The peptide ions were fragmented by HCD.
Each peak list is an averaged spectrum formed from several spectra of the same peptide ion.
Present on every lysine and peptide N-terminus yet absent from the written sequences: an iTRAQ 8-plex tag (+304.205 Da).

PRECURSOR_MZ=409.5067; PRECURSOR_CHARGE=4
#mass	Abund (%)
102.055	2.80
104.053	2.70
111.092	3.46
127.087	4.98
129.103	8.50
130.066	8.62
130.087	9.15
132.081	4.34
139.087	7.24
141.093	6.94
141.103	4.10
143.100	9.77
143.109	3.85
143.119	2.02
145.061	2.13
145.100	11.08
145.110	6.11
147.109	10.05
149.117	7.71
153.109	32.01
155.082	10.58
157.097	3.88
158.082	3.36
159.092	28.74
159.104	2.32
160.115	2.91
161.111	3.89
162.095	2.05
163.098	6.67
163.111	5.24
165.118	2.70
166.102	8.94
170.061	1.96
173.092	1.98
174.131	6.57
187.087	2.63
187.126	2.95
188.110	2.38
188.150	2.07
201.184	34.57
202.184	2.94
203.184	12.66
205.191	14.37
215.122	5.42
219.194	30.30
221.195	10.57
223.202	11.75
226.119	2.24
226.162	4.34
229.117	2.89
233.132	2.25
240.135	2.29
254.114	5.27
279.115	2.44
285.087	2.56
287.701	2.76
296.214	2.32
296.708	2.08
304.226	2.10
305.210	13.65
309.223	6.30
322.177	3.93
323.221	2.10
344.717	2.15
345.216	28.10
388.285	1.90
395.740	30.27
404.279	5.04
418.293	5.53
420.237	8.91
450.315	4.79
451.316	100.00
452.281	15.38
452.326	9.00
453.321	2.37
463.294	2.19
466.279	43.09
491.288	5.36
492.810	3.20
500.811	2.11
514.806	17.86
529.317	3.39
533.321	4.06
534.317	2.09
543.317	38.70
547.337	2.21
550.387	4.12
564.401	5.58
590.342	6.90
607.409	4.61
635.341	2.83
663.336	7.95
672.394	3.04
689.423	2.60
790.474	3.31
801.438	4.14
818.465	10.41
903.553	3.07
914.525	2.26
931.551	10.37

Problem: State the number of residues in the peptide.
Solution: 9 residues long.

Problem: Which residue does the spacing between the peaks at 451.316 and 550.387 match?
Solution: With a residue mass of 99.068, valine (V) matches the gap of 99.071.

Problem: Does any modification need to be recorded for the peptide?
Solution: None to report.

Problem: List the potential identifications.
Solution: LRDELPGVK
Certainty: 0.99

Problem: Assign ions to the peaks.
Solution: 451.316 (y1 +K), 226.162 (y1(2+)), 550.387 (y2 +V), 607.409 (y3 +G), 418.293 (b1 +L), 287.701 (b2(2+) +R), 689.423 (b3 +D), 345.216 (b3(2+)), 818.465 (b4 +E), 931.551 (b5 +L), 466.279 (b5(2+)), 514.806 (b6(2+) +P), 543.317 (b7(2+) +G), 672.394 (b3-NH3), 801.438 (b4-NH3), 914.525 (b5-NH3), 534.317 (b7-H2O(2+)), 790.474 (a4), 903.553 (a5), 102.055 (Imm-E), 305.210 (cleaved tag), 452.326 (y1 M+1), 453.321 (y1 M+2)

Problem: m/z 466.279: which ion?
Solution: m/z 466.279 is identified as b5(2+), representing the first 5 residues (LRDEL), charge 2+.

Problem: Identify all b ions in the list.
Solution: b1, b2, b3, b4, b5, b6 and b7.

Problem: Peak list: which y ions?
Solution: y1, y2 and y3.